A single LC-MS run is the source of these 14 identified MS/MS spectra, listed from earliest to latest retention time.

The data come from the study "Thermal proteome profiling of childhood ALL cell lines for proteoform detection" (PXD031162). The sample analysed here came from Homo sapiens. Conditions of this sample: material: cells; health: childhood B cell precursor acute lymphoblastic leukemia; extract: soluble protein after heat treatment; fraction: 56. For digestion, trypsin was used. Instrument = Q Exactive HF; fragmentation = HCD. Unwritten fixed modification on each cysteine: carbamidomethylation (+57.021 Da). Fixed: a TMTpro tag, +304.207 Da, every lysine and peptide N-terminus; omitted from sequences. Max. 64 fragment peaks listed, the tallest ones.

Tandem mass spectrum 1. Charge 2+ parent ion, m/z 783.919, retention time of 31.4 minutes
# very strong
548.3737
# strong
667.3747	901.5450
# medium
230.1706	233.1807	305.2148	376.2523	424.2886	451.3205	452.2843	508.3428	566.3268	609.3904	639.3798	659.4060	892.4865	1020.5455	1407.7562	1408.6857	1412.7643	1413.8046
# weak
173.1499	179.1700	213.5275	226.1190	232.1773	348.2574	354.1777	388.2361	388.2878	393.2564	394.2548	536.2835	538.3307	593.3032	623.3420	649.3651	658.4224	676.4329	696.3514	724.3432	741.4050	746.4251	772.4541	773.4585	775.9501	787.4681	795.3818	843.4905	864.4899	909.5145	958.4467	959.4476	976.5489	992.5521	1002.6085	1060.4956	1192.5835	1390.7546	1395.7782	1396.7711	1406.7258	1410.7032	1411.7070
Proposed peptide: ACGMAYTGK
Probability correct: 90%
Chemical formula: C55[13C]14H113N13[15N]4O19S2
Cleavages seen: 8 of 8
Specificity: one end was not made by the enzyme
Order not shown by the fragments: none
Peak annotations: 305.2148 = tag ion; 348.2574 = a1; 376.2523 = b1; 451.3205 = y1; 508.3428 = y2; 536.2835 = b2; 593.3032 = b3; 609.3904 = y3; 696.3514 = a4; 724.3432 = b4; 772.4541 = y4; 795.3818 = b5; 843.4905 = y5; 958.4467 = b6

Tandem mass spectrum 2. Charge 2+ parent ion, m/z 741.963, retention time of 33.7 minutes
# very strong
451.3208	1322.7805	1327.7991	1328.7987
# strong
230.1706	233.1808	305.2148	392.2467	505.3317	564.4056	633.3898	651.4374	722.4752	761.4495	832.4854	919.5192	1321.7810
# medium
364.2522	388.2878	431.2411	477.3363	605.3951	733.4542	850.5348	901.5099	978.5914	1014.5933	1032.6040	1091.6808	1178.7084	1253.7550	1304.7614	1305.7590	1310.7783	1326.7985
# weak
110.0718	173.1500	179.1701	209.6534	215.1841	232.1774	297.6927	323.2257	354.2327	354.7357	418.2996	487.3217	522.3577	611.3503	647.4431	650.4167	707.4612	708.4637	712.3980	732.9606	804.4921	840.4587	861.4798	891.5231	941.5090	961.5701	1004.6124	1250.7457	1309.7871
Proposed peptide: SLQQASLK
Probability correct: 99%
Chemical formula: C53[13C]14H117N13[15N]4O19
Cleavages seen: 7 of 7
Specificity: one end was not made by the enzyme
Order not shown by the fragments: none
Peak annotations: 305.2148 = tag ion; 364.2522 = a1; 392.2467 = b1; 451.3208 = y1; 477.3363 = a2; 487.3217 = b2-H2O; 505.3317 = b2; 564.4056 = y2; 605.3951 = a3; 633.3898 = b3; 651.4374 = y3; 722.4752 = y4; 732.9606 = p-H2O++; 733.4542 = p-NH3++; 761.4495 = b4; 804.4921 = a5; 832.4854 = b5; 850.5348 = y5; 891.5231 = a6; 901.5099 = b6-H2O; 919.5192 = b6; 961.5701 = y6-NH3; 978.5914 = y6; 1004.6124 = a7; 1014.5933 = b7-H2O; 1032.6040 = b7; 1091.6808 = y7

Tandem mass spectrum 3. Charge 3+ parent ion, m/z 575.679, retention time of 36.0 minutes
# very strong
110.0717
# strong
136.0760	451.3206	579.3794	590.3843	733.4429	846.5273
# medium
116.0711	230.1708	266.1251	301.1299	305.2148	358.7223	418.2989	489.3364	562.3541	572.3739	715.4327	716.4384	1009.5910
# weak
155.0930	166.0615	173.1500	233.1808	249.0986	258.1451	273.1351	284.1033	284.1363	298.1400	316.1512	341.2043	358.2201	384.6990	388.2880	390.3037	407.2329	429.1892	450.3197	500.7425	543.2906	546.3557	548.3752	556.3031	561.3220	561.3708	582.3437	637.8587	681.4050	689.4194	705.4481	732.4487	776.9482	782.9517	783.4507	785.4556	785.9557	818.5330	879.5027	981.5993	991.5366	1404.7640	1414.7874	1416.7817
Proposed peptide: LATE[Methyl]LYHQK
Probability correct: 90%
Chemical formula: C67[13C]14H131N15[15N]4O21
Cleavages seen: 8 of 8
Order not shown by the fragments: none
Peak annotations: 110.0717 = H immonium; 136.0760 = Y immonium; 266.1251 = int(HQ); 273.1351 = int(YH-CO); 298.1400 = int(ATE[Methyl]-H2O); 301.1299 = int(YH); 305.2148 = tag ion; 316.1512 = int(ATE[Methyl]); 358.7223 = y3++; 390.3037 = a1; 418.2989 = b1; 429.1892 = int(YHQ); 451.3206 = y1; 489.3364 = b2; 561.3708 = y2-H2O; 562.3541 = y2-NH3; 572.3739 = b3-H2O; 579.3794 = y2; 590.3843 = b3; 637.8587 = b8++; 705.4481 = a4; 715.4327 = b4-H2O; 716.4384 = y3; 733.4429 = b4; 818.5330 = a5; 846.5273 = b5; 879.5027 = y4; 981.5993 = a6; 1009.5910 = b6

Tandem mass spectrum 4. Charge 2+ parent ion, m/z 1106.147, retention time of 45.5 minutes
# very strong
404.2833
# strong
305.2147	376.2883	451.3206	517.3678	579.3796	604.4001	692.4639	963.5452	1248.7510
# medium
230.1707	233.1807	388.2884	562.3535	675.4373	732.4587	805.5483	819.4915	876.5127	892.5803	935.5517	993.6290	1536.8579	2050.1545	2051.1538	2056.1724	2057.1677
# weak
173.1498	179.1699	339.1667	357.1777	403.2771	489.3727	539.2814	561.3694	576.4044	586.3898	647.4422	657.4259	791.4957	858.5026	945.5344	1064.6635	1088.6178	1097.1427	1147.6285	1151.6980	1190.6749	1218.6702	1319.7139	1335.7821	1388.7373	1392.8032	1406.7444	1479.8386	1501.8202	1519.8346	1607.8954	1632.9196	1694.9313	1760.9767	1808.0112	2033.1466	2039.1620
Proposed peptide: VLSAGSGSPSATSILQK
Probability correct: 99%
Chemical formula: C84[13C]14H169N21[15N]4O31
Cleavages seen: 16 of 16
Specificity: one end was not made by the enzyme
Order not shown by the fragments: none
Peak annotations: 305.2147 = tag ion; 357.1777 = int(PSAT); 376.2883 = a1; 404.2833 = b1; 451.3206 = y1; 489.3727 = a2; 517.3678 = b2; 561.3694 = y2-H2O; 562.3535 = y2-NH3; 576.4044 = a3; 579.3796 = y2; 586.3898 = b3-H2O; 604.4001 = b3; 647.4422 = a4; 657.4259 = b4-H2O; 675.4373 = b4; 692.4639 = y3; 732.4587 = b5; 791.4957 = a6; 805.5483 = y4; 819.4915 = b6; 858.5026 = b7-H2O; 876.5127 = b7; 892.5803 = y5; 935.5517 = a8; 945.5344 = b8-H2O; 963.5452 = b8; 993.6290 = y6; 1064.6635 = y7; 1097.1427 = p-H2O++; 1147.6285 = b10; 1151.6980 = y8; 1190.6749 = a11; 1218.6702 = b11; 1248.7510 = y9; 1319.7139 = b12; 1335.7821 = y10; 1388.7373 = b13-H2O; 1392.8032 = y11; 1406.7444 = b13; 1479.8386 = y12; 1501.8202 = b14-H2O; 1519.8346 = b14; 1536.8579 = y13; 1607.8954 = y14; 1632.9196 = b15; 1694.9313 = y15; 1760.9767 = b16; 1808.0112 = y16

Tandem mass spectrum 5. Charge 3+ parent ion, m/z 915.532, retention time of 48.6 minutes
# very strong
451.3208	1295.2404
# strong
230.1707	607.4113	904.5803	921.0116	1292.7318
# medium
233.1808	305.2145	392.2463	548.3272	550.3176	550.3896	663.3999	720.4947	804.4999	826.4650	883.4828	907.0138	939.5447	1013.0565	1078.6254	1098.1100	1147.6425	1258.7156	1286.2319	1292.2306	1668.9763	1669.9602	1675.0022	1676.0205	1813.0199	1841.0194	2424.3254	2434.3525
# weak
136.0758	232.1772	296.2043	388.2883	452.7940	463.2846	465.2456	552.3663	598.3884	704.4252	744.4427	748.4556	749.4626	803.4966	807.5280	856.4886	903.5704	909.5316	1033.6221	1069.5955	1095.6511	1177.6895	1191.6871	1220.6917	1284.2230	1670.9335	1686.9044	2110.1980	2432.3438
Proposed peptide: SASLYIRPTFIGTEPSLGVK
Probability correct: 99%
Chemical formula: C114[13C]14H208N26[15N]4O35
Cleavages seen: 15 of 19
Specificity: one end was not made by the enzyme
Order not shown by the fragments: P8-I11, G12-T13
Peak annotations: 136.0758 = Y immonium; 305.2145 = tag ion; 392.2463 = b1; 451.3208 = y1; 452.7940 = y6++; 463.2846 = b2; 548.3272 = b7++; 550.3176 = b3; 550.3896 = y2; 607.4113 = y3; 663.3999 = b4; 720.4947 = y4; 807.5280 = y5; 826.4650 = b5; 856.4886 = b13++; 904.5803 = y6; 909.5316 = p-H2O+++; 921.0116 = b14++; 939.5447 = b6; 1013.0565 = b16++; 1033.6221 = y7; 1069.5955 = b17++; 1078.6254 = b7-NH3; 1095.6511 = b7; 1098.1100 = b18++; 1147.6425 = b19++; 1191.6871 = y9; 1813.0199 = a14; 1841.0194 = b14

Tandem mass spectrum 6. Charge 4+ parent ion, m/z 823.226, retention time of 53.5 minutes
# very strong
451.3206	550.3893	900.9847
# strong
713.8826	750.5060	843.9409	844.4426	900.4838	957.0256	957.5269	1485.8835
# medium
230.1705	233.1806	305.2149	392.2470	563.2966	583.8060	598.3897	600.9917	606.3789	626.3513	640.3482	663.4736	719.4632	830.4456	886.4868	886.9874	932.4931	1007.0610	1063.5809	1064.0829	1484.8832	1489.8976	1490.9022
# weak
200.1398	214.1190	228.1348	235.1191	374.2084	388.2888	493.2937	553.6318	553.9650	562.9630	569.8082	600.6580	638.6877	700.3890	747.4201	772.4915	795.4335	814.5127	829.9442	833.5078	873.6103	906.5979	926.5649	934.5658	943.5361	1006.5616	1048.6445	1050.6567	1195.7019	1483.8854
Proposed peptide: FQTNHPHIFPYLLVNIGSGVSIVK with an M+1 precursor
Probability correct: 98%
Chemical formula: C143[13C]14H244N34[15N]4O38
Cleavages seen: 16 of 23
Order not shown by the fragments: F1-N4, P6-H7, P10-Y11, G17-S18, G19-V20
Peak annotations: 200.1398 = int(NI-CO); 214.1190 = int(VN); 228.1348 = int(NI); 235.1191 = int(HP); 305.2149 = tag ion; 374.2084 = int(PYL); 451.3206 = y1; 550.3893 = y2; 562.9630 = b11+++; 563.2966 = b11+++ 13C; 583.8060 = b7++; 600.6580 = b12+++; 600.9917 = b12+++ 13C; 640.3482 = b8++; 663.4736 = y3; 713.8826 = b9++; 750.5060 = y4; 795.4335 = b4; 843.9409 = b11++; 844.4426 = b11++ 13C; 900.4838 = b12++; 900.9847 = b12++ 13C; 906.5979 = y6; 932.4931 = b5; 957.0256 = b13++; 957.5269 = b13++ 13C; 1006.5616 = b14++; 1007.0610 = b14++ 13C; 1050.6567 = y8; 1063.5809 = b15++; 1064.0829 = b15++ 13C

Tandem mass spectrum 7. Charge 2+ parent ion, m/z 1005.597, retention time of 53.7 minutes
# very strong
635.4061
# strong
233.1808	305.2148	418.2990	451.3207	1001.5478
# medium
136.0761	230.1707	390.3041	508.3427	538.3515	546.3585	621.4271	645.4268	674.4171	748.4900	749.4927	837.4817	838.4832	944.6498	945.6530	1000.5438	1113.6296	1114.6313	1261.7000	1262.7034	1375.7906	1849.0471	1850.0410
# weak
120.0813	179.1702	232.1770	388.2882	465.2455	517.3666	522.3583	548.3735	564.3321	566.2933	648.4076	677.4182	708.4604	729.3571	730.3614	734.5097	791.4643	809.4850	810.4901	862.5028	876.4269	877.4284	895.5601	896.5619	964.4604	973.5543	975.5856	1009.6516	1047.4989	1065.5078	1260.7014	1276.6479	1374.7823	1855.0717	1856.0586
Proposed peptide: LQQYYIFIPSK with an M+2 precursor
Probability correct: 99%
Chemical formula: C85[13C]14H152N16[15N]4O23
Cleavages seen: 10 of 10
Order not shown by the fragments: none
Peak annotations: 120.0813 = F immonium; 136.0761 = Y immonium; 305.2148 = tag ion; 390.3041 = a1; 418.2990 = b1; 451.3207 = y1; 538.3515 = y2; 546.3585 = b2; 635.4061 = y3; 674.4171 = b3; 748.4900 = y4; 749.4927 = y4 13C; 809.4850 = a4; 810.4901 = a4 13C; 837.4817 = b4; 838.4832 = b4 13C; 895.5601 = y5; 896.5619 = y5 13C; 1000.5438 = b5; 1001.5478 = b5 13C; 1113.6296 = b6; 1114.6313 = b6 13C; 1260.7014 = b7; 1261.7000 = b7 13C; 1262.7034 = b7 13C2

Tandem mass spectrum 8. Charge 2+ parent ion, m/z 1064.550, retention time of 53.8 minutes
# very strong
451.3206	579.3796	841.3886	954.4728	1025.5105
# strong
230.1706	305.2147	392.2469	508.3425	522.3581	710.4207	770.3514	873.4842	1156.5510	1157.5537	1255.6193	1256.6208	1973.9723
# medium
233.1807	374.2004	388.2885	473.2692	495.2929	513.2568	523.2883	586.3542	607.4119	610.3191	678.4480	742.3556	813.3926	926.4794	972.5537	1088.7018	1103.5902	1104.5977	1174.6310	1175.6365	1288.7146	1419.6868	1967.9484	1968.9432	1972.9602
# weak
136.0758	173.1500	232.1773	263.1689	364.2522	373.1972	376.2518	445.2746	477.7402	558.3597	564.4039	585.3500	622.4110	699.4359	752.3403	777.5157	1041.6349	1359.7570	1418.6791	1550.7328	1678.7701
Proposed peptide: SMSCALAMVYMGAK
Probability correct: 99%
Chemical formula: C79[13C]14H156N18[15N]4O25S4
Cleavages seen: 13 of 13
Specificity: one end was not made by the enzyme
Order not shown by the fragments: none
Peak annotations: 136.0758 = Y immonium; 305.2147 = tag ion; 364.2522 = a1; 392.2469 = b1; 451.3206 = y1; 495.2929 = a2; 522.3581 = y2; 523.2883 = b2; 579.3796 = y3; 610.3191 = b3; 710.4207 = y4; 742.3556 = a4; 752.3403 = b4-H2O; 770.3514 = b4; 813.3926 = a5; 841.3886 = b5; 873.4842 = y5; 926.4794 = a6; 954.4728 = b6; 972.5537 = y6; 1025.5105 = b7; 1103.5902 = y7; 1104.5977 = y7 13C; 1156.5510 = b8; 1157.5537 = b8 13C; 1174.6310 = y8; 1175.6365 = y8 13C; 1255.6193 = b9; 1256.6208 = b9 13C; 1418.6791 = b10

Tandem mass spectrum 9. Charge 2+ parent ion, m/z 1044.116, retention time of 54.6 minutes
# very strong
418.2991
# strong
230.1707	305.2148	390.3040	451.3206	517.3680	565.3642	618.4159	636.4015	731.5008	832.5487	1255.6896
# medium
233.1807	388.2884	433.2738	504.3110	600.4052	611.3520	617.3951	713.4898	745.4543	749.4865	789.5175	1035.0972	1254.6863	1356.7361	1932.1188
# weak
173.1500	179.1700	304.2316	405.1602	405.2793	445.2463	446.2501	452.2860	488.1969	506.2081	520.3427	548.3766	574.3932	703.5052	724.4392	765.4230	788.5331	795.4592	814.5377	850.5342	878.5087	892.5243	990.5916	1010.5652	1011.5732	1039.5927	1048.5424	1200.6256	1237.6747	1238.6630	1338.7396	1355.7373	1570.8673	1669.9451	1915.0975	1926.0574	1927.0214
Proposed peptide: IVTLTPFCTIANK with an M+1 precursor
Probability correct: 99%
Chemical formula: C83[13C]14H162N18[15N]4O25S
Cleavages seen: 11 of 12
Order not shown by the fragments: P6-F7
Peak annotations: 305.2148 = tag ion; 390.3040 = a1; 405.1602 = int(PFC); 418.2991 = b1; 451.3206 = y1; 506.2081 = int(TPFC); 517.3680 = b2; 565.3642 = y2; 600.4052 = b3-H2O; 618.4159 = b3; 636.4015 = y3; 703.5052 = a4; 713.4898 = b4-H2O; 731.5008 = b4; 749.4865 = y4; 814.5377 = b5-H2O; 832.5487 = b5; 850.5342 = y5; 1010.5652 = y6; 1011.5732 = y6 13C; 1035.0972 = p-NH3++; 1254.6863 = y8; 1255.6896 = y8 13C; 1355.7373 = y9; 1356.7361 = y9 13C

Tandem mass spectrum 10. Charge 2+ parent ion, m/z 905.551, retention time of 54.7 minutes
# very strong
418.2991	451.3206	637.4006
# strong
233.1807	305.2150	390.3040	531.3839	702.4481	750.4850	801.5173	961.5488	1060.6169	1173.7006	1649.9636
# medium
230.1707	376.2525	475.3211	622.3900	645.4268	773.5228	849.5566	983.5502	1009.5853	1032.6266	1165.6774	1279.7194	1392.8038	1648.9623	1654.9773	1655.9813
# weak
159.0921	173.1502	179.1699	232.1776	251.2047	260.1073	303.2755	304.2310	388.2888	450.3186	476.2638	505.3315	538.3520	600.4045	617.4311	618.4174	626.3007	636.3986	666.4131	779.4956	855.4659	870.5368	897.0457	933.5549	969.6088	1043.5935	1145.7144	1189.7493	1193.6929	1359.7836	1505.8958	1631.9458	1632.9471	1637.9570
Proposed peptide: ILNGVCVIWK
Probability correct: 99%
Chemical formula: C72[13C]14H142N16[15N]4O19S
Cleavages seen: 9 of 9
Specificity: one end was not made by the enzyme
Order not shown by the fragments: none
Peak annotations: 159.0921 = W immonium; 260.1073 = int(VC); 305.2150 = tag ion; 390.3040 = a1; 418.2991 = b1; 451.3206 = y1; 531.3839 = b2; 617.4311 = a3; 637.4006 = y2; 645.4268 = b3; 702.4481 = b4; 750.4850 = y3; 773.5228 = a5; 801.5173 = b5; 849.5566 = y4; 897.0457 = p-NH3++; 933.5549 = a6; 961.5488 = b6; 1009.5853 = y5; 1032.6266 = a7; 1043.5935 = b7-NH3; 1060.6169 = b7; 1165.6774 = y7; 1173.7006 = b8; 1279.7194 = y8; 1359.7836 = b9; 1392.8038 = y9

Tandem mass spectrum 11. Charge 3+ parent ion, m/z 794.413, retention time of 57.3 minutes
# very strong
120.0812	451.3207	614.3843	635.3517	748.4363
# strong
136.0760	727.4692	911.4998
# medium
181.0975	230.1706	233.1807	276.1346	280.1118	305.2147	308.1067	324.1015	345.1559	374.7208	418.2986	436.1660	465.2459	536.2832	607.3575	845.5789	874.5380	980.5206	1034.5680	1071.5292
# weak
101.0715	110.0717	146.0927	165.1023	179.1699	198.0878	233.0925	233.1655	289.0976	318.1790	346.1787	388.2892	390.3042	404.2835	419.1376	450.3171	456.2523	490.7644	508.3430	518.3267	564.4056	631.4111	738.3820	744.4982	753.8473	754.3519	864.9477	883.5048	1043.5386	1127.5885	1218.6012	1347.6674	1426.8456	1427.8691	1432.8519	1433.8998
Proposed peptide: CAVLYCFQCFLYK with an M+1 precursor
Probability correct: 99%
Chemical formula: C98[13C]14H168N20[15N]4O26S3
Cleavages seen: 12 of 12
Order not shown by the fragments: none
Peak annotations: 101.0715 = Q immonium; 120.0812 = F immonium; 136.0760 = Y immonium; 276.1346 = int(FQ); 280.1118 = int(CF-CO); 289.0976 = int(QC); 305.2147 = tag ion; 308.1067 = int(CF); 324.1015 = int(YC); 436.1660 = int(CFQ); 451.3207 = y1; 465.2459 = b1; 536.2832 = b2; 607.3575 = a3; 614.3843 = y2; 635.3517 = b3; 727.4692 = y3; 748.4363 = b4; 874.5380 = y4; 883.5048 = a5; 911.4998 = b5; 1034.5680 = y5; 1043.5386 = a6; 1071.5292 = b6; 1218.6012 = b7

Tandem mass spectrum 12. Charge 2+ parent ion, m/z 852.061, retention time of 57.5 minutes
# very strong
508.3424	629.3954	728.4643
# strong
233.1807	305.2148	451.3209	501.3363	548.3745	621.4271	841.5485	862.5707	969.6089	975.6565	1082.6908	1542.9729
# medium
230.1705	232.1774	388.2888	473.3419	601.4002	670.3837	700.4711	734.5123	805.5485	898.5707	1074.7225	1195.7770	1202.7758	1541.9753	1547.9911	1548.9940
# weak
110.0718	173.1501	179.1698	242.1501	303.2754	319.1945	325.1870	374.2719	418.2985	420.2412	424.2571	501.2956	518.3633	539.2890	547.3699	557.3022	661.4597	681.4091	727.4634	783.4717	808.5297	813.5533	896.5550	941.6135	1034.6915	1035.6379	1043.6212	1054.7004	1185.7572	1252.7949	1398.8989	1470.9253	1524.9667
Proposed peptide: PVQVIGALIGK
Probability correct: 99%
Chemical formula: C67[13C]14H141N15[15N]4O19
Cleavages seen: 9 of 10
Order not shown by the fragments: P1-V2
Peak annotations: 242.1501 = int(IGA); 305.2148 = tag ion; 374.2719 = a1; 451.3209 = y1; 473.3419 = a2; 501.3363 = b2; 508.3424 = y2; 601.4002 = a3; 621.4271 = y3; 629.3954 = b3; 700.4711 = a4; 728.4643 = b4; 734.5123 = y4; 805.5485 = y5; 813.5533 = a5; 841.5485 = b5; 862.5707 = y6; 898.5707 = b6; 941.6135 = a7; 969.6089 = b7; 975.6565 = y7; 1054.7004 = a8; 1074.7225 = y8; 1082.6908 = b8; 1185.7572 = y9-NH3; 1195.7770 = b9; 1202.7758 = y9; 1252.7949 = b10

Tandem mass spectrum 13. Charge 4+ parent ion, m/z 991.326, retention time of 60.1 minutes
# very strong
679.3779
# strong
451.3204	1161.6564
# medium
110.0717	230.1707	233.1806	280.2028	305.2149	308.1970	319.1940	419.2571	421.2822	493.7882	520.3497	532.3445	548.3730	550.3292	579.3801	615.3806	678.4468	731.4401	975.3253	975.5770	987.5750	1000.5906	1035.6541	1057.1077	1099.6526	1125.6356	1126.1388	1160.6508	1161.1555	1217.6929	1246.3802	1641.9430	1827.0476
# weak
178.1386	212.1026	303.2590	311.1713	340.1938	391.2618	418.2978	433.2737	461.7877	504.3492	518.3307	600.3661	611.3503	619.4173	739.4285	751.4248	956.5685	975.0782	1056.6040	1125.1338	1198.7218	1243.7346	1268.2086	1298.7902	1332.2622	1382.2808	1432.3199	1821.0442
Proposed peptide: NLM[Oxidation]PPLLVVQTLAHNSTATLSVIRDYLVQK with an M+3 precursor
Probability correct: 90%
Chemical formula: C166[13C]14H302N42[15N]4O50S
Cleavages seen: 12 of 29
Order not shown by the fragments: P4-L7, V9-L12, N15-T19, L20-L27
Peak annotations: 110.0717 = H immonium; 305.2149 = tag ion; 308.1970 = int(PPL); 391.2618 = a1; 419.2571 = b1; 421.2822 = int(PPLL); 451.3204 = y1; 504.3492 = a2; 520.3497 = int(PPLLV); 532.3445 = b2; 579.3801 = y2; 615.3806 = b3-CH4SO; 619.4173 = int(PPLLVV); 678.4468 = y3; 679.3779 = b3; 1035.6541 = b7-CH4SO; 1056.6040 = y16++; 1057.1077 = y16++ 13C; 1099.6526 = b7; 1125.1338 = y17++; 1125.6356 = y17++ 13C; 1126.1388 = y17++ 13C2; 1160.6508 = y18++; 1161.1555 = y18++ 13C; 1161.6564 = b19++; 1198.7218 = b8

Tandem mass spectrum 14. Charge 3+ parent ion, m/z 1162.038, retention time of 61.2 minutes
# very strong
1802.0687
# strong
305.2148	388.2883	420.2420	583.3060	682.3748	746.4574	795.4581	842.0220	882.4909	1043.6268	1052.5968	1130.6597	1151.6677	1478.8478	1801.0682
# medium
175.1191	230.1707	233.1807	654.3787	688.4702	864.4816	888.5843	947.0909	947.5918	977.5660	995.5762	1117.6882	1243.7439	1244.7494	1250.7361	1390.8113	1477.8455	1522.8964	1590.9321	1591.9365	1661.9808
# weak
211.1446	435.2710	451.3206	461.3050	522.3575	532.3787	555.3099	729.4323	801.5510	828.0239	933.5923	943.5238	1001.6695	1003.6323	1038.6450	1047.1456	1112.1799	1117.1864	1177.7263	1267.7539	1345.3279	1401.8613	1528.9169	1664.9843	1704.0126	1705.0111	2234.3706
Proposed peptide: DYVISLGVVKPLLSFISPSIPITFLR with an M+1 precursor
Probability correct: 99%
Chemical formula: C155[13C]14H274N32[15N]4O41
Cleavages seen: 20 of 25
Order not shown by the fragments: P18-I20, P21-T23, F24-L25
Peak annotations: 175.1191 = y1; 211.1446 = int(PL); 305.2148 = tag ion; 420.2420 = b1; 435.2710 = y3; 532.3787 = int(VK); 555.3099 = a2; 583.3060 = b2; 654.3787 = a3; 682.3748 = b3; 688.4702 = int(GVVK); 729.4323 = y6-NH3; 746.4574 = y6; 795.4581 = b4; 842.0220 = b10++; 864.4816 = b5-H2O; 882.4909 = b5; 947.0909 = b12++; 947.5918 = b12++ 13C; 977.5660 = b6-H2O; 995.5762 = b6; 1003.6323 = b13++; 1038.6450 = b14-NH3++; 1043.6268 = y9; 1047.1456 = b14++; 1052.5968 = b7; 1112.1799 = b15-NH3++; 1117.1864 = y17++; 1117.6882 = y17++ 13C; 1130.6597 = y10; 1151.6677 = b8; 1243.7439 = y11; 1244.7494 = y11 13C; 1250.7361 = b9; 1390.8113 = y12; 1477.8455 = y13; 1478.8478 = y13 13C; 1590.9321 = y14; 1591.9365 = y14 13C; 1704.0126 = y15; 1705.0111 = y15 13C; 1801.0682 = y16; 1802.0687 = y16 13C